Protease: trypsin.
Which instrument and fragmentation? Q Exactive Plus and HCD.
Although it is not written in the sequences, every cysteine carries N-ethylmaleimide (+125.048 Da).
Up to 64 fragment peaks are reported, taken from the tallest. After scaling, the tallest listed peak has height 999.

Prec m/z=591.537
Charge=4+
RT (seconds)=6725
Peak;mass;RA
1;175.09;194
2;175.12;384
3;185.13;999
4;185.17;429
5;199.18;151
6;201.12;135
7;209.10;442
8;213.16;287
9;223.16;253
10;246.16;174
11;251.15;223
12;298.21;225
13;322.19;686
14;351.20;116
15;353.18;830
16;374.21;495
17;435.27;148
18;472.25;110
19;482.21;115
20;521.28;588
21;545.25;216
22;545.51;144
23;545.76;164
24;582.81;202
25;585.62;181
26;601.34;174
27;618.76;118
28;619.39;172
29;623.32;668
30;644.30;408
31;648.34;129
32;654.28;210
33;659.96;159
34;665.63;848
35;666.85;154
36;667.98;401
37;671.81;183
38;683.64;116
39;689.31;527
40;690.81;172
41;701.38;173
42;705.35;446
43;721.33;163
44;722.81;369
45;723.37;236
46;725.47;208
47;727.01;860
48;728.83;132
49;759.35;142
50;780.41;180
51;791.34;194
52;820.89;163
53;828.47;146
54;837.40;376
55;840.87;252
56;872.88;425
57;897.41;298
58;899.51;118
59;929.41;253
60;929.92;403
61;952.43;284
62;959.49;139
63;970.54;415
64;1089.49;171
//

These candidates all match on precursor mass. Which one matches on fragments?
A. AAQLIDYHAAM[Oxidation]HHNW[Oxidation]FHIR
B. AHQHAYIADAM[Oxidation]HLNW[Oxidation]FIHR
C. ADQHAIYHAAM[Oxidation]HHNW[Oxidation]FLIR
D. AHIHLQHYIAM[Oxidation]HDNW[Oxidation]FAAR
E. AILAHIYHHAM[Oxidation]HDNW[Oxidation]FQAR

E fits best. Matched b and y ions: 2 for A, 3 for B, 1 for C, 4 for D and 22 for E.

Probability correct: 90%
Interpreted peaks: 175.12 -> y1 | 185.13 -> b2 | 209.10 -> AH internal | 223.16 -> HI-CO internal | 246.16 -> y2 | 251.15 -> HI internal | 298.21 -> b3 | 322.19 -> LAH internal | 374.21 -> y3 | 435.27 -> ILAH internal | 482.21 -> y11^3 | 521.28 -> y4 | 545.25 -> y8^2 | 545.51 -> y17^4 | 545.76 -> y17^4 isotope | 618.76 -> y9^2 | 619.39 -> b6 | 654.28 -> y10^2 | 665.63 -> y15^3 | 689.31 -> y16^3 | 690.81 -> y11-CH4SO^2 | 722.81 -> y11^2 | 727.01 -> y17^3 | 759.35 -> y12-CH4SO^2 | 791.34 -> y12^2 | 820.89 -> b14^2 | 837.40 -> y6 | 840.87 -> y13-CH4SO^2 | 872.88 -> y13^2 | 897.41 -> y14-CH4SO^2 | 929.41 -> y14^2 | 929.92 -> y14^2 isotope | 952.43 -> y7 | 1089.49 -> y8